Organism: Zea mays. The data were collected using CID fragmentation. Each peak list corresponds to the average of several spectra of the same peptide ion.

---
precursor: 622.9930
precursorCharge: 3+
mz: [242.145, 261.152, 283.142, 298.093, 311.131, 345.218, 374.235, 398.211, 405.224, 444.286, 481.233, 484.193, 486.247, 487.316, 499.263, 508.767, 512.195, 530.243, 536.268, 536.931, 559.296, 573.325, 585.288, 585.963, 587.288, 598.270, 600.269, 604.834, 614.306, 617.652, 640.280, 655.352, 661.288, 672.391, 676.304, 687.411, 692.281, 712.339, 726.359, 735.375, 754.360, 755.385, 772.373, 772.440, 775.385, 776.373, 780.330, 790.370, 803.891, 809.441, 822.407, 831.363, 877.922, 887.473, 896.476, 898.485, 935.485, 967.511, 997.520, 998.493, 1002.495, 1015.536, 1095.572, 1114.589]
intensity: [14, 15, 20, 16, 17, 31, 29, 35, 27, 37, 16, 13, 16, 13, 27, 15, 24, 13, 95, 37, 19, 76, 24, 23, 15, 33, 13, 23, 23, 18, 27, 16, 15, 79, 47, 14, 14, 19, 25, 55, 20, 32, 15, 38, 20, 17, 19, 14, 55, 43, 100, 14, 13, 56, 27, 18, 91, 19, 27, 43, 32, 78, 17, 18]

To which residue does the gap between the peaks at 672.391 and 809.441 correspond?
The residue matching the gap of 137.050 is histidine (H), residue mass 137.059.

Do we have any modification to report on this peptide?
Yes, report carbamidomethylation on C4.

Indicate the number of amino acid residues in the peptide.
Residues: 16.

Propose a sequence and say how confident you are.
LFHC(cam)TIQASHVEVGIR
Match confidence: 99%

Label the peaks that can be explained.
261.152 → b2
345.218 → y3
398.211 → b3
405.224 → y7^2
444.286 → y4
486.247 → b8^2
536.268 → y14^3
573.325 → y5
585.288 → y15^3
598.270 → b10^2
604.834 → y11^2
655.352 → y12^2
672.391 → y6
712.339 → b12^2
726.359 → y13-H2O^2
735.375 → y13^2
754.360 → b6-H2O
772.373 → b6
790.370 → b14^2
803.891 → y14^2
809.441 → y7
896.476 → y8
967.511 → y9
1095.572 → y10